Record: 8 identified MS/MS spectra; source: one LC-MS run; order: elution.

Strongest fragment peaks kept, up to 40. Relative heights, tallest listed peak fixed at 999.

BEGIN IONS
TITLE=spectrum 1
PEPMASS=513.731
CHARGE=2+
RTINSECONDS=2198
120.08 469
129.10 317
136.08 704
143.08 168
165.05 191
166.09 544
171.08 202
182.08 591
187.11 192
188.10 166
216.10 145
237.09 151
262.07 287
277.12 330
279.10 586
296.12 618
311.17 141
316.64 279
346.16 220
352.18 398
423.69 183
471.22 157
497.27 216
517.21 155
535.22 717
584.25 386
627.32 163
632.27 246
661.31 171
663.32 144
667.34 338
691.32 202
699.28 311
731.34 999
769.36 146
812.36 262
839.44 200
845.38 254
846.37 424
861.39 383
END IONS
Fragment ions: 136.08: imm Y; 171.08: b2-CH4SO; 182.08: y1; 279.10: y2-NH3; 296.12: y2; 311.17: internal-PVN; 316.64: b6 2+; 471.22: b5-CH4SO; 517.21: b5-H2O; 535.22: b5; 632.27: b6; 667.34: b7-CH4SO; 731.34: b7; 845.38: b8
Plausible peptides: {"SM(ox)KGDPVNY": "99%"}
Modified residues: oxidation on M2
Calculated mass: 1025.4488 Da
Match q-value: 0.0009
From protein: Fibronectin type III domain-containing protein 3B (FNDC3B, Q53EP0)
Organism: Homo sapiens

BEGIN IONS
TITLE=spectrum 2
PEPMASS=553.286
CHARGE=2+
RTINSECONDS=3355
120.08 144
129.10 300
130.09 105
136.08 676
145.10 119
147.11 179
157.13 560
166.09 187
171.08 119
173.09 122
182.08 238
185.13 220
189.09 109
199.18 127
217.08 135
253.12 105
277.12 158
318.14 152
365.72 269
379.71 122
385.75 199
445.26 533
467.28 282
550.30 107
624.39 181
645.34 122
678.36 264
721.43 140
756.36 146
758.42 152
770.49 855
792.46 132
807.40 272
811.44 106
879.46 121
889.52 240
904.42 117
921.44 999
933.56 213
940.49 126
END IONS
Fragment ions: 120.08: imm F; 157.13: a2; 166.09: y1; 185.13: b2; 277.12: y2-H2O; 550.30: y4; 678.36: y5; 807.40: y6; 811.44: b7; 904.42: y7-NH3; 921.44: y7; 940.49: b8
Plausible peptides: {"ALNEQRVEF": "99%"}
Modified residues: none
Calculated mass: 1104.5564 Da
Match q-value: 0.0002
From protein: Nuclear mitotic apparatus protein 1 (NUMA1, Q14980)
Organism: Homo sapiens

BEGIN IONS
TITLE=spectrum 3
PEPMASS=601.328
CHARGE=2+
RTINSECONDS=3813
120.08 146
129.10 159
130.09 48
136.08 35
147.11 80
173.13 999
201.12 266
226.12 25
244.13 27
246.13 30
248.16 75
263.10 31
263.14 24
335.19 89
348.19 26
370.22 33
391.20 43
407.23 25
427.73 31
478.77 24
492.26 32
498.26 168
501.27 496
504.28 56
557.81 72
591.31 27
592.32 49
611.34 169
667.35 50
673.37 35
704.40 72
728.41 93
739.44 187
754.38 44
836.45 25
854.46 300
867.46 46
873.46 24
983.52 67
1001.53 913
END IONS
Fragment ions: 120.08: imm F; 129.10: y1-H2O; 130.09: y1-NH3; 136.08: imm Y; 147.11: y1; 173.13: a2; 201.12: b2; 244.13: internal-DK; 248.16: y2; 263.10: internal-FD; 335.19: y3; 348.19: b3; 370.22: y6 2+; 391.20: internal-FDK; 427.73: y7 2+; 492.26: y8-H2O 2+; 498.26: y4; 501.27: y8 2+; 504.28: internal-IFDK; 557.81: y9 2+; 591.31: b5; 592.32: prec-H2O 2+; 611.34: y5; 704.40: b6; 739.44: y6; 836.45: y7-H2O; 854.46: y7; 867.46: b7; 983.52: y8-H2O; 1001.53: y8
Plausible peptides: {"SIFDKIYSTK": "99%"}
Modified residues: none
Calculated mass: 1200.6390 Da
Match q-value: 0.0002
From protein: Vascular endothelial growth factor receptor 1 (FLT1, P17948)
Organism: Homo sapiens

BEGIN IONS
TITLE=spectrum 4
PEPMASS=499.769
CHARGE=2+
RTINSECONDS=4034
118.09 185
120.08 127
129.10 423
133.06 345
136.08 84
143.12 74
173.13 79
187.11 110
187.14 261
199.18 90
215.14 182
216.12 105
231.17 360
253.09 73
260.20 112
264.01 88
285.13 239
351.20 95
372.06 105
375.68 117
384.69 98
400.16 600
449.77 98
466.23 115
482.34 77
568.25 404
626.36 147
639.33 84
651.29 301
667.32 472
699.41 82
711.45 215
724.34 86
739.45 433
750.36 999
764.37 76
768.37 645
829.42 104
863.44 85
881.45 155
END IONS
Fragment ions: 118.09: y1; 120.08: imm F; 187.14: internal-TL-CO; 215.14: internal-TL; 231.17: y2; 253.09: internal-HD; 285.13: b2; 375.68: b7-H2O 2+; 384.69: b7 2+; 400.16: b3; 568.25: b5; 639.33: a6; 667.32: b6; 750.36: b7-H2O; 768.37: b7; 863.44: b8-H2O; 881.45: b8
Plausible peptides: {"FHDPAVTLV": "99%"}
Modified residues: none
Calculated mass: 997.5233 Da
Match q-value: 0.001
From protein: Pantetheinase (VNN1, O95497)
Organism: Homo sapiens

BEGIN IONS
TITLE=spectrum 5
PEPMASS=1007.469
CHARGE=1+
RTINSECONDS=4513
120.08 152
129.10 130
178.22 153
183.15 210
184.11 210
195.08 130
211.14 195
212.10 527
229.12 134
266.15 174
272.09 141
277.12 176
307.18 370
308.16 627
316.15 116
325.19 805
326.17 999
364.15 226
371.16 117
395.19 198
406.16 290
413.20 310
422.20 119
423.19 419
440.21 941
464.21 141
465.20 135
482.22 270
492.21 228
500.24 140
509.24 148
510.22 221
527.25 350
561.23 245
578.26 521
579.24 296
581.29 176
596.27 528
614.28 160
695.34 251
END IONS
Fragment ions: 120.08: imm F; 183.15: internal-PL-CO; 184.11: a2; 211.14: internal-PL; 212.10: b2; 229.12: internal-LD; 277.12: y2-H2O; 316.15: internal-LDS; 325.19: b3; 326.17: internal-PLD; 413.20: internal-PLDS; 422.20: b4-H2O; 423.19: b4-NH3; 440.21: b4; 500.24: internal-PLDSS; 509.24: b5-H2O; 510.22: b5-NH3; 527.25: b5; 596.27: b6-H2O; 614.28: b6; 695.34: b7-H2O
Plausible peptides: {"NPLDSSVEF": "99%"}
Modified residues: none
Calculated mass: 1006.4607 Da
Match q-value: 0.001
From protein: Secretagogin (SCGN, O76038)
Organism: Homo sapiens

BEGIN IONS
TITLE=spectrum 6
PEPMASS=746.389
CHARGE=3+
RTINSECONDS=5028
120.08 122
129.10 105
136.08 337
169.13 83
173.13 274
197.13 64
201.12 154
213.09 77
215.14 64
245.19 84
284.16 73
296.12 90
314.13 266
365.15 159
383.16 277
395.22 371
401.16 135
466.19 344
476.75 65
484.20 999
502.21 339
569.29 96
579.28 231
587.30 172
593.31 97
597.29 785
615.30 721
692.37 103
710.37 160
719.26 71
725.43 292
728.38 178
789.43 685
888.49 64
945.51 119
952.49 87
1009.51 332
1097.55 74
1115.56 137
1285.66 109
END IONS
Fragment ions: 136.08: imm Y; 173.13: a2; 201.12: b2; 395.22: y7 2+; 476.75: y8 2+; 593.31: y5; 692.37: y6; 725.43: y7-CH4SO; 789.43: y7; 888.49: y8-CH4SO; 945.51: y9-CH4SO; 952.49: y8; 1009.51: y9; 1097.55: b11-H2O; 1115.56: b11; 1285.66: b13
Plausible peptides: {"SIEDALKAADTIGYPVM(ox)IRSA": "90%"}
Modified residues: oxidation on M17
Calculated mass: 2236.1409 Da
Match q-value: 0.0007
From protein: Carbamoyl-phosphate synthase [ammonia], mitochondrial (CPS1, P31327)
Organism: Homo sapiens

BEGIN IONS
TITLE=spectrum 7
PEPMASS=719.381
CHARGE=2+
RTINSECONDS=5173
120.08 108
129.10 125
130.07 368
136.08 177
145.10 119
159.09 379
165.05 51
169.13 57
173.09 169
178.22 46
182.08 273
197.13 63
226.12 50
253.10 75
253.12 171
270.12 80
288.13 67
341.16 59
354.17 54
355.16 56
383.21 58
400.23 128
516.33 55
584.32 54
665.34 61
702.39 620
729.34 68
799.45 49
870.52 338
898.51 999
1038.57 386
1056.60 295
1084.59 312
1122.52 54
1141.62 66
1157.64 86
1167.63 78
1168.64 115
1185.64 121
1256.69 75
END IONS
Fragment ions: 120.08: imm F; 136.08: imm Y; 145.10: internal-TA-CO; 159.09: imm W; 169.13: internal-PV-CO; 173.09: internal-TA; 182.08: y1; 197.13: internal-PV; 253.12: y2; 270.12: internal-WT-H2O; 288.13: internal-WT; 354.17: y3; 383.21: internal-PVW; 400.23: b7 2+; 516.33: b4; 584.32: b10-H2O 2+; 702.39: b6; 799.45: b7; 870.52: a8; 898.51: b8; 1056.60: a9; 1084.59: b9; 1157.64: a10; 1167.63: b10-H2O; 1185.64: b10; 1256.69: b11
Plausible peptides: {"RLFVGEPVWTAY": "99%"}
Modified residues: none
Calculated mass: 1436.7452 Da
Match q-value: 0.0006
From protein: Acireductone dioxygenase (ADI1, Q9BV57)
Organism: Homo sapiens

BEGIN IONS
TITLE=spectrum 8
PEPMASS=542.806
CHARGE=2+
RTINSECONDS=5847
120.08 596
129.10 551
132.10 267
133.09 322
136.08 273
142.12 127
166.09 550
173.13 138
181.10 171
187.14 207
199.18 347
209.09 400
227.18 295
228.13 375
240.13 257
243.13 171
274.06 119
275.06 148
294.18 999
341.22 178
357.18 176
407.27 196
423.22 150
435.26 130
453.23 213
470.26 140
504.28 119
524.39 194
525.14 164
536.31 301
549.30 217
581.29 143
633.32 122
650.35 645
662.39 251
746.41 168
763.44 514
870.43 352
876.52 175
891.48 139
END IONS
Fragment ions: 120.08: imm F; 166.09: y1; 181.10: a2; 199.18: internal-IL-CO; 209.09: b2; 227.18: internal-IL; 228.13: internal-LN; 243.13: internal-LE; 294.18: y2; 341.22: internal-ILN; 357.18: internal-NLE; 407.27: a4; 423.22: y3; 435.26: b4; 470.26: internal-LNLE; 536.31: y4; 549.30: b5; 633.32: y5-NH3; 650.35: y5; 662.39: b6; 746.41: y6-NH3; 763.44: y6; 876.52: y7
Plausible peptides: {"(pyro)-QPILNLEKF": "99%"}
Modified residues: cyclisation to pyroglutamate on the N-terminus
Calculated mass: 1083.5964 Da
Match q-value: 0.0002
From protein: MAP kinase-activating death domain protein (MADD, Q8WXG6)
Organism: Homo sapiens

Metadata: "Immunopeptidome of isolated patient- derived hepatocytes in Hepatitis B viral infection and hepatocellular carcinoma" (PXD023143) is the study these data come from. Species: Homo sapiens. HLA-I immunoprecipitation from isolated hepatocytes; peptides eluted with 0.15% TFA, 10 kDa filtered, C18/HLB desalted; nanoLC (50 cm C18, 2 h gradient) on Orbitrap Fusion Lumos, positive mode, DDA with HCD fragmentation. The sample: extract: HLA-I bound peptides (immunoprecipitation). No protease was used to prepare these peptides. Mass spectrometer Orbitrap Fusion Lumos, fragmentation HCD.